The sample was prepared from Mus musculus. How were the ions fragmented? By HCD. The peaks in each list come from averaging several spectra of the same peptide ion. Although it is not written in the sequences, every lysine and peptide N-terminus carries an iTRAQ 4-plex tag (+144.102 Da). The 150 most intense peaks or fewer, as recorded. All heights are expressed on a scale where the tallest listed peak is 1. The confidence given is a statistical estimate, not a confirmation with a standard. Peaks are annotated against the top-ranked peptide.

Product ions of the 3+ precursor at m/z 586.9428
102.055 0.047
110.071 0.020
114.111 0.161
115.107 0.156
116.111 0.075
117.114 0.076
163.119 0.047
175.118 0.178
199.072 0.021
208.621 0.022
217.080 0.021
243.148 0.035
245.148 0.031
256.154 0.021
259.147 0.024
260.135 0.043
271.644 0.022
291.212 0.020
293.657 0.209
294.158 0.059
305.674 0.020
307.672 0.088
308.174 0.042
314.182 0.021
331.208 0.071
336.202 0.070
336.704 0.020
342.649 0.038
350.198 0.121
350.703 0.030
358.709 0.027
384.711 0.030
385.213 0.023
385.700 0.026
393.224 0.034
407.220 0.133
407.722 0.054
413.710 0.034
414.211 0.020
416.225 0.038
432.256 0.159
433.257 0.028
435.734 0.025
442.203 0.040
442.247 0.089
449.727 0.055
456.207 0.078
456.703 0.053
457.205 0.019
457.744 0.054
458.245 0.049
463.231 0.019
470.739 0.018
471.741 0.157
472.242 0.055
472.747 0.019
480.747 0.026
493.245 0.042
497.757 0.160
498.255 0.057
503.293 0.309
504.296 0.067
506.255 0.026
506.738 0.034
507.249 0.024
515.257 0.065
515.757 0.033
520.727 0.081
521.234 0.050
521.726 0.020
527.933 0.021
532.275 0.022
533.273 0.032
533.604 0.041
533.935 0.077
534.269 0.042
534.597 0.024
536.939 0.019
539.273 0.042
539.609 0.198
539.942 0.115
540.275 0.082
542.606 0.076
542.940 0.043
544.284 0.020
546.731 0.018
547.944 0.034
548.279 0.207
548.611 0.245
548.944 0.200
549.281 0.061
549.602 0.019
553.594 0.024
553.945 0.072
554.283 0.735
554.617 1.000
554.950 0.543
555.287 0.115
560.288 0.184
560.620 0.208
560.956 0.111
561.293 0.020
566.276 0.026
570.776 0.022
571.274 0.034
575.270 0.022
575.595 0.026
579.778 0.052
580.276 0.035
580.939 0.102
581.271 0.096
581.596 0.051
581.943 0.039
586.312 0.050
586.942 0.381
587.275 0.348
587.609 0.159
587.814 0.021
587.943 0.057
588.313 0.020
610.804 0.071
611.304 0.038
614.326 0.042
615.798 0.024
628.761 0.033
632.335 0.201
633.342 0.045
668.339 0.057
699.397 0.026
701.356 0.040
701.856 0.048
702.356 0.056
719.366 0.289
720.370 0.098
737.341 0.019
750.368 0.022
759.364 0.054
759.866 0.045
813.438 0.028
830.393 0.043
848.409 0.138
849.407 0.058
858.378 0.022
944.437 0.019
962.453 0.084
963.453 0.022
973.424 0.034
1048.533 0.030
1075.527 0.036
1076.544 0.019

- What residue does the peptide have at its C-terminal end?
  Arginine, R.

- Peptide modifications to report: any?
  Yes: phosphorylation on S4.

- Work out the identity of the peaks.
  - 102.055: E immonium
- 114.111: reporter ion
- 115.107: reporter ion
- 116.111: reporter ion
- 117.114: reporter ion
- 175.118: y1
- 199.072: internal ES-H2O
- 208.621: b2++
- 217.080: internal ES
- 243.148: y5-H2O++
- 259.147: b3++
- 260.135: b1
- 293.657: b4-H3PO4++
- 294.158: b4-H3PO4++ isotope
- 314.182: y3-NH3
- 331.208: y3
- 342.649: b4++
- 350.198: b5-H3PO4++
- 350.703: b5-H3PO4++ isotope
- 407.220: b6-H3PO4++
- 407.722: b6-H3PO4++ isotope
- 432.256: y4
- 433.257: y4 isotope
- 456.207: b6++
- 456.703: b6++ isotope
- 457.205: b6++ 2nd isotope
- 471.741: b7-H3PO4++
- 472.242: b7-H3PO4++ isotope
- 472.747: b7-H3PO4++ 2nd isotope
- 503.293: y5
- 504.296: y5 isotope
- 515.257: b8-H3PO4++
- 515.757: b8-H3PO4++ isotope
- 520.727: b7++
- 521.234: b7++ isotope
- 554.283: prec-H3PO4+++
- 554.617: prec-H3PO4+++ isotope
- 554.950: prec-H3PO4+++ 2nd isotope
- 555.287: prec-H3PO4+++ 3rd isotope
- 579.778: b9-H3PO4++
- 580.276: b9-H3PO4++ isotope
- 580.939: prec-H2O+++
- 581.271: prec-H2O+++ isotope
- 581.596: prec-H2O+++ 2nd isotope
- 586.942: prec+++
- 587.275: prec+++ isotope
- 587.609: prec+++ 2nd isotope
- 587.943: prec+++ 3rd isotope
- 614.326: y6-H2O
- 628.761: b9++
- 632.335: y6
- 633.342: y6 isotope
- 699.397: b5-H3PO4
- 701.356: y7-H2O
- 719.366: y7
- 720.370: y7 isotope
- 813.438: b6-H3PO4
- 830.393: y8-H2O
- 848.409: y8
- 849.407: y8 isotope
- 944.437: y9-H2O
- 962.453: y9
- 963.453: y9 isotope
- 1075.527: y10
- 1076.544: y10 isotope

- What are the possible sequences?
  - DRTS[Phospho]LNESEATGVR (confidence 90%)
- DRT[Phospho]SLNESEATGVR (confidence 10%)